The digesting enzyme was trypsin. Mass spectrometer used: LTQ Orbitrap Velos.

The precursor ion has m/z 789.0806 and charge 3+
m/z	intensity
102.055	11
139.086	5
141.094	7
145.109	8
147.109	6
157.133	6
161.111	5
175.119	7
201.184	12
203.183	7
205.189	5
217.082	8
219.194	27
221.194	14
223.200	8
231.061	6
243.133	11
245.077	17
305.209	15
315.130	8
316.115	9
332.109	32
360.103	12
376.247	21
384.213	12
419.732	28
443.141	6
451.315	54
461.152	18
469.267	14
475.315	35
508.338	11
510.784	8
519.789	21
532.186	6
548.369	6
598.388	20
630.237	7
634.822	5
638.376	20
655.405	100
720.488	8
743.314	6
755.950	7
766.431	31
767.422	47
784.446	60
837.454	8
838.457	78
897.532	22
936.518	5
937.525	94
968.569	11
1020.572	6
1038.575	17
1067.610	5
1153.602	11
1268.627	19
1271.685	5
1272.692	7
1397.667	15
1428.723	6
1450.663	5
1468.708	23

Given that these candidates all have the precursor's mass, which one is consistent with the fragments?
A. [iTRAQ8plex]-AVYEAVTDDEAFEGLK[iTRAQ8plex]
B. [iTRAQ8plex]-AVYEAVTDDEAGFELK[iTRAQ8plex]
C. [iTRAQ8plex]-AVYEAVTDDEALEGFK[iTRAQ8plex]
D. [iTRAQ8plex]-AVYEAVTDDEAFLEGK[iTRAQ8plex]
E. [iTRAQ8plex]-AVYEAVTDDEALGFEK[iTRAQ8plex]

[iTRAQ8plex]-AVYEAVTDDEALEGFK[iTRAQ8plex], option C. b and y ions matched in the spectrum: 15 for A, 15 for B, 18 for C, 16 for D and 16 for E.

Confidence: 99%
Peaks accounted for: 451.32: y(1), 598.39: y(2), 655.41: y(3), 784.45: y(4), 897.53: y(5), 968.57: y(6), 1428.72: y(10), 376.25: b(1), 475.32: b(2), 638.38: b(3), 767.42: b(4), 838.46: b(5), 937.53: b(6), 1038.58: b(7), 1153.60: b(8), 1268.63: b(9), 1397.67: b(10), 1468.71: b(11), 766.43: y(4)-18, 384.21: y(4)-17^2+, 1020.57: b(7)-18, 217.08: int TD, 231.06: int DD, 243.13: int LE, 245.08: int DE, 316.12: int DEA, 332.11: int TDD, 360.10: int DDE, 461.15: int TDDE, 102.06: imm. E, 305.21: tag ion